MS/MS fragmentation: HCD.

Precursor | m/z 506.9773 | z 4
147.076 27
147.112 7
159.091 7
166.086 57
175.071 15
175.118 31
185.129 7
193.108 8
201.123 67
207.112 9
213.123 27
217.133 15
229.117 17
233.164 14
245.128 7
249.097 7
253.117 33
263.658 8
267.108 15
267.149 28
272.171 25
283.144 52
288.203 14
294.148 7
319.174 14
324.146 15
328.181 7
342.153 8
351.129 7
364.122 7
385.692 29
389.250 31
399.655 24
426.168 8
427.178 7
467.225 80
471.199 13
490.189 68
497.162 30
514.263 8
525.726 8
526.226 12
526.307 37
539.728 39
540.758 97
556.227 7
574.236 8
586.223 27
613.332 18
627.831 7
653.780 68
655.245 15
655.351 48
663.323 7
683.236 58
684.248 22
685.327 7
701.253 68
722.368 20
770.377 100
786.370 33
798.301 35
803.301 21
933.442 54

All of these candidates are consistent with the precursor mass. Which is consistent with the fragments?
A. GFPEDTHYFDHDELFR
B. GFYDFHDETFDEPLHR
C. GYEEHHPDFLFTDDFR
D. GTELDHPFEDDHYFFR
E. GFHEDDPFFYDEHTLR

E. b and y ions matched to peaks: 1 for A, 1 for B, 1 for C, 1 for D and 19 for E.

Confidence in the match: probable
Assigned peaks: 770.377 (y6); 540.758 (y8^2); 467.225 (y7^2); 701.253 (b6); 683.236 (b6-H2O); 933.442 (y7); 655.351 (y5); 526.307 (y4); 798.301 (b7); 175.118 (y1); 389.250 (y3); 497.162 (int(HEDD)); 385.692 (y6^2); 586.223 (b5); 399.655 (b7^2); 324.146 (b3-H2O); 217.133 (int(PF-CO)); 267.108 (int(HE)); 319.174 (y5-H2O^2); 288.203 (y2); 471.199 (b4); 342.153 (b3); 426.168 (int(FYD)); 263.658 (y4^2); 351.129 (b6^2); 249.097 (int(HE-H2O)); 245.128 (int(PF)); 328.181 (y5^2)